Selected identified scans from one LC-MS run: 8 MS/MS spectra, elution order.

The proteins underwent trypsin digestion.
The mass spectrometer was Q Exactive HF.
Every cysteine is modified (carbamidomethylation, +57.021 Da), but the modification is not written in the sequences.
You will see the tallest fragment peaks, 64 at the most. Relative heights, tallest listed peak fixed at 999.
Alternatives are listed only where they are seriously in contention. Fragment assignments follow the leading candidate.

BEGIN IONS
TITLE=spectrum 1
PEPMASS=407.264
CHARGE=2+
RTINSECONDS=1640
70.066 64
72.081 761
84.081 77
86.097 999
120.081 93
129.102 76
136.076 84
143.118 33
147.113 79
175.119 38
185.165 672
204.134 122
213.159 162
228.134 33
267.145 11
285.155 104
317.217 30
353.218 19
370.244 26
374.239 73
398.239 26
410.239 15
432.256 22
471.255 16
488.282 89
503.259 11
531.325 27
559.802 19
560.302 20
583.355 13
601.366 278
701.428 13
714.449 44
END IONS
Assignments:
m/z 147.11: y1
m/z 204.13: y2
m/z 317.22: y3
m/z 374.24: y4
m/z 488.28: y5
m/z 601.37: y6
m/z 714.45: y7
m/z 213.16: b2
m/z 129.10: y1-H2O
m/z 471.26: y5-NH3
m/z 185.17: a2
m/z 228.13: LN internal
m/z 285.16: LNG internal
m/z 398.24: ILNG internal
m/z 72.08: V immonium
m/z 84.08: K-NH3 immonium
m/z 86.10: L/I immonium
ID: VILNGLGK (99%)
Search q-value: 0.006 | Order taken from the database: none

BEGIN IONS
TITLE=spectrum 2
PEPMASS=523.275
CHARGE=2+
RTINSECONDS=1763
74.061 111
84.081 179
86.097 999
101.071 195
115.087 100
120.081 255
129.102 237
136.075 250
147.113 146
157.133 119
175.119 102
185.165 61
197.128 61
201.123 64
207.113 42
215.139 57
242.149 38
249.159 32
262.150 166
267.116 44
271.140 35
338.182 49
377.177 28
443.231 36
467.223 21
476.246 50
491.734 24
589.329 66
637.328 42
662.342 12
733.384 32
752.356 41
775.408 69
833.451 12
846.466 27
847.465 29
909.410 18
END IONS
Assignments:
m/z 175.12: y1
m/z 262.15: y2
m/z 377.18: y3
m/z 476.25: y4
m/z 589.33: y5
m/z 775.41: y6
m/z 271.14: b3
m/z 443.23: y7-H2O^2+
m/z 115.09: a2
m/z 86.10: L/I immonium
m/z 101.07: Q immonium
ID: AAQWIVDSR (95%)
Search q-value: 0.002 | Order taken from the database: A1-Q3

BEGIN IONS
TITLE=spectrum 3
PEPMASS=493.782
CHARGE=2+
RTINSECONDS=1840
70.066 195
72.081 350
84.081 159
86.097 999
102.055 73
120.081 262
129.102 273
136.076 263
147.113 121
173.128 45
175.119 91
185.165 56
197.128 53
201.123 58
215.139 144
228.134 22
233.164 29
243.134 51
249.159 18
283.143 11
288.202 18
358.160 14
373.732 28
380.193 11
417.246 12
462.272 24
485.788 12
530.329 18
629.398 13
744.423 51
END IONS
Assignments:
m/z 175.12: y1
m/z 417.25: y3
m/z 530.33: y4
m/z 629.40: y5
m/z 744.42: y6
m/z 243.13: b2
m/z 358.16: b3
m/z 215.14: a2
m/z 72.08: V immonium
m/z 86.10: L/I immonium
m/z 102.06: E immonium
ID: LEDVIIER (85%); anything else (15%)
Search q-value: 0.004 | Order taken from the database: L1-E2, I6-E7

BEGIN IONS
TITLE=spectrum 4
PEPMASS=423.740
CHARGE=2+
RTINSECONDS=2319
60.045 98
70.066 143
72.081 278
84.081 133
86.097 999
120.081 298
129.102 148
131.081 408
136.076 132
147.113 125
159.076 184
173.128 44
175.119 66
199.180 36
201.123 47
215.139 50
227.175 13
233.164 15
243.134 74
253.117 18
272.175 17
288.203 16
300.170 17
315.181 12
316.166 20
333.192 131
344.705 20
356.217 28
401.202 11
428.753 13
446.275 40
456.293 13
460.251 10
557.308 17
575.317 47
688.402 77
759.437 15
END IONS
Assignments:
m/z 147.11: y1
m/z 333.19: y2
m/z 446.28: y3
m/z 575.32: y4
m/z 688.40: y5
m/z 344.71: y5^2+
m/z 759.44: y6
m/z 159.08: b2
m/z 401.20: b4
m/z 129.10: y1-H2O
m/z 315.18: y2-H2O
m/z 316.17: y2-NH3
m/z 557.31: y4-H2O
m/z 60.05: a1
m/z 131.08: a2
m/z 215.14: LE-CO internal
m/z 243.13: LE internal
m/z 272.18: IW-CO internal
m/z 300.17: IW internal
m/z 356.22: LEI internal
m/z 84.08: K-NH3 immonium
m/z 86.10: L/I immonium
ID: SALEIWK (95%)
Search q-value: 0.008 | Order taken from the database: none

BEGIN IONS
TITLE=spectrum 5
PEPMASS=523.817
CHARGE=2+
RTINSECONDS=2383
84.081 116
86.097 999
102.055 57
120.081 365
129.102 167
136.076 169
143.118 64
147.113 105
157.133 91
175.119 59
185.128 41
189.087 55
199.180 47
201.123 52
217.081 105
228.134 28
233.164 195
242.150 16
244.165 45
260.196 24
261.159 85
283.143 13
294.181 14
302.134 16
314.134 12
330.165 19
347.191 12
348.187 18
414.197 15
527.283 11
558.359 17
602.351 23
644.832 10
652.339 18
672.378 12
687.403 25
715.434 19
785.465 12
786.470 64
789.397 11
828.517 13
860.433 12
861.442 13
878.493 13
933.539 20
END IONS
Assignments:
m/z 147.11: y1
m/z 260.20: y2
m/z 558.36: y5
m/z 687.40: y6
m/z 786.47: y7
m/z 933.54: y8
m/z 261.16: b2
m/z 129.10: y1-H2O
m/z 233.16: a2
m/z 414.20: VEQG internal
m/z 84.08: K-NH3 immonium
m/z 86.10: L/I immonium
m/z 102.06: E immonium
m/z 120.08: F immonium
ID: IFVEQGIIK (90%)
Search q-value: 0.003 | Order taken from the database: Q5-I7

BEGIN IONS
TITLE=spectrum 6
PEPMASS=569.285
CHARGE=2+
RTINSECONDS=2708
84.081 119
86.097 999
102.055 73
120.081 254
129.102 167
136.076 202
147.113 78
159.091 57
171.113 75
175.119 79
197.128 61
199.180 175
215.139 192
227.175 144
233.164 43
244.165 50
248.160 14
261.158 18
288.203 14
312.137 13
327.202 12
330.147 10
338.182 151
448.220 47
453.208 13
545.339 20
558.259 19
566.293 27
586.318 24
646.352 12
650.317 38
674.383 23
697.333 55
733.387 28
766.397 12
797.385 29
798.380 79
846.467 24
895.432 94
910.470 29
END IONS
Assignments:
m/z 175.12: y1
m/z 338.18: y2
m/z 453.21: y3
m/z 566.29: y4
m/z 697.33: y5
m/z 798.38: y6
m/z 895.43: y7
m/z 448.22: y7^2+
m/z 102.06: a1
m/z 215.14: a2
m/z 312.14: PTM-H2O internal
m/z 330.15: PTM internal
m/z 558.26: PTMLD internal
m/z 86.10: L/I immonium
m/z 136.08: Y immonium
ID: EIPTMLDYR (98%)
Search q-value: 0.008 | Order taken from the database: E1-I2

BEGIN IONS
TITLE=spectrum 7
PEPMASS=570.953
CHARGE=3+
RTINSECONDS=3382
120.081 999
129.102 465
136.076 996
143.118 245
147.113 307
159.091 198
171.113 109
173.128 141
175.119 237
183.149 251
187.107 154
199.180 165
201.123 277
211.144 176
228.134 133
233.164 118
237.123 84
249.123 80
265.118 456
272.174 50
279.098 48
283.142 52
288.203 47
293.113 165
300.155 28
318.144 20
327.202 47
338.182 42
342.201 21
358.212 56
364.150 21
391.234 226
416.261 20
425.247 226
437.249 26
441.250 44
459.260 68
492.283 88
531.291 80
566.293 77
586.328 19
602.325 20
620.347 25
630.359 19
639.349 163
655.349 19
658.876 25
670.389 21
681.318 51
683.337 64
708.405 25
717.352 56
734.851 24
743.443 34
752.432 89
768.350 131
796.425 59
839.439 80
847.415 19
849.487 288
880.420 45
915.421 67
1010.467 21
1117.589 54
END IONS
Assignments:
m/z 175.12: y1
m/z 338.18: y2
m/z 437.25: y3
m/z 566.29: y4
m/z 681.32: y5
m/z 768.35: y6
m/z 915.42: y7
m/z 683.34: b5
m/z 796.43: b6
m/z 120.08: F immonium
m/z 136.08: Y immonium
ID: KYDLYLFSDEVYR (98%)
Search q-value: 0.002 | Order taken from the database: K1-Y5

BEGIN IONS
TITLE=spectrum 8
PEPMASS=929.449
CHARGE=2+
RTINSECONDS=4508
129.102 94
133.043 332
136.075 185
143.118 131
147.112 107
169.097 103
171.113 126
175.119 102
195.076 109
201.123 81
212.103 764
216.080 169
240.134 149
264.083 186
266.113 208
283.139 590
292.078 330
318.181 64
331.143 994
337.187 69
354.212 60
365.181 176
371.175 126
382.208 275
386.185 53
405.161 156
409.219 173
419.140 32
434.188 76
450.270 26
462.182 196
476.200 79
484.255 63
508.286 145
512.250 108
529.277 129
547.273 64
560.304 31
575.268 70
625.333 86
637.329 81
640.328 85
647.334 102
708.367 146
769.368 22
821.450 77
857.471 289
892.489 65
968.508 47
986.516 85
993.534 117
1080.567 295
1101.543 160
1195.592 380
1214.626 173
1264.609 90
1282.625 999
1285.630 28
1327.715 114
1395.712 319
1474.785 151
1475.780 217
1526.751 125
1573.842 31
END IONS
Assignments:
m/z 175.12: y1
m/z 409.22: y3
m/z 508.29: y4
m/z 637.33: y5
m/z 708.37: y6
m/z 171.11: b2
m/z 331.14: b3
m/z 462.18: b4
m/z 575.27: b5
m/z 143.12: a2
m/z 434.19: a4
m/z 547.27: a5
m/z 133.04: C(cam) immonium
ID: AVCMISNSTSVAEVFSR (95%)
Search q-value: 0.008 | Order taken from the database: A1-V2, S6-V11, F15-S16